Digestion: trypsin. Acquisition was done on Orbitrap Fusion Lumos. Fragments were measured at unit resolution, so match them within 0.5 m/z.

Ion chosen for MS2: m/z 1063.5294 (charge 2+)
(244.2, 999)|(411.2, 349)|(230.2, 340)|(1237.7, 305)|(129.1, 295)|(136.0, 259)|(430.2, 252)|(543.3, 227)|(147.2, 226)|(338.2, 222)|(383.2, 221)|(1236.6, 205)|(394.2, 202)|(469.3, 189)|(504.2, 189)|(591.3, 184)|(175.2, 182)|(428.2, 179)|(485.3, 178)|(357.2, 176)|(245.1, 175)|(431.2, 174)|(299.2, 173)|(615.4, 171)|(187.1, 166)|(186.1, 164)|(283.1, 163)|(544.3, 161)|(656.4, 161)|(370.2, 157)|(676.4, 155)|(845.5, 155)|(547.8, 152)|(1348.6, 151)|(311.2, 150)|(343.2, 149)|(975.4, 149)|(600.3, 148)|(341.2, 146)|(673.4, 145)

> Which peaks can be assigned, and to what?
b2 129.1, imm Y 136.0, y1 147.2, y2 244.2, y3 343.2, b5-NH3 411.2, b5 428.2, y4 430.2, y5 543.3, b6 591.3, y6 656.4, y12 1236.6

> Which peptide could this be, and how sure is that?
{"AGQGNYDALGAGMYTLLSVPK": "near certain, 99%"}

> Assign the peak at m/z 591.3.
The ion b6 accounts for m/z 591.3: the first 6 residues (AGQGNY), charge 1+.

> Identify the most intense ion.
mz=244.2; ion=y2; description=the last 2 residues (PK), charge 1+